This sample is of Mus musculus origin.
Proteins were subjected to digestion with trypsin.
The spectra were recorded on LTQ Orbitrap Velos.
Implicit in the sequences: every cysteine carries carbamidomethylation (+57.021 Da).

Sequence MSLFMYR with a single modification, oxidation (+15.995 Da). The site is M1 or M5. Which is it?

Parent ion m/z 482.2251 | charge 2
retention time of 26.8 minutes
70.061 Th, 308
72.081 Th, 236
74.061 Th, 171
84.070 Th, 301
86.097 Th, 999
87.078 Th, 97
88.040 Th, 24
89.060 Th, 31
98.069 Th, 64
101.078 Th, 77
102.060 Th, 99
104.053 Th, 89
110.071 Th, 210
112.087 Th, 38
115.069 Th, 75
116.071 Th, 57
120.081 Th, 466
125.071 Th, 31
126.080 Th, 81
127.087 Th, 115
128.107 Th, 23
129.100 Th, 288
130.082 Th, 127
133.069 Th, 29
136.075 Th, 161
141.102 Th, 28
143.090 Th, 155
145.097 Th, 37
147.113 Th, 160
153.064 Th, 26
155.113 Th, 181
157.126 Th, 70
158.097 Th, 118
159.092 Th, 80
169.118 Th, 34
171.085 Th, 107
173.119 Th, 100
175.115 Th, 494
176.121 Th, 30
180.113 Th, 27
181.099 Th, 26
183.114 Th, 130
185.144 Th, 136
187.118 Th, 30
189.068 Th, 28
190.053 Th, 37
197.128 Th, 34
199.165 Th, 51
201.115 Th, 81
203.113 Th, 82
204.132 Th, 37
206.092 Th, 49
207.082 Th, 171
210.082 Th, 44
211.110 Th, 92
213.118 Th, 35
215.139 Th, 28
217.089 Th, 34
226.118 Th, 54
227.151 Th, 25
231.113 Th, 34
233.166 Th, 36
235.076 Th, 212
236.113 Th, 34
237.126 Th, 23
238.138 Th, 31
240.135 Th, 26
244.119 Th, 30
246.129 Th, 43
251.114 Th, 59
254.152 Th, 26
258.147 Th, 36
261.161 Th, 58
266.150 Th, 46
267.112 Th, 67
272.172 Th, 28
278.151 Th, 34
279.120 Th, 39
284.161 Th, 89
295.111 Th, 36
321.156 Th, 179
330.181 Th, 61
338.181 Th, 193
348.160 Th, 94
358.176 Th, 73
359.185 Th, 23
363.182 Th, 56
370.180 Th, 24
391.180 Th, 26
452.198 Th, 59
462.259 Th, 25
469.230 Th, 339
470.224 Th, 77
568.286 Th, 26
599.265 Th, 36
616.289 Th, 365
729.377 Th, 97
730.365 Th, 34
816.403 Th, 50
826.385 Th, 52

The assignment to M1 agrees with b2 at 235.076, y3 at 469.230 and y4 at 616.289, while the assignment to M5 does not. site: M1 | peptide: M(ox)SLFMYR.

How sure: almost certain
Peaks accounted for: immonium L/I at 86.097, immonium M at 104.053, immonium R-NH3 at 112.087, immonium F at 120.081, immonium Y at 136.075, a2 at 207.082, b2 at 235.076, b3-CH4SO at 284.161, y2-NH3 at 321.156, y2 at 338.181, b3 at 348.160, y3-NH3 at 452.198, y3 at 469.230, y4-NH3 at 599.265, y4 at 616.289, y5 at 729.377, y6 at 816.403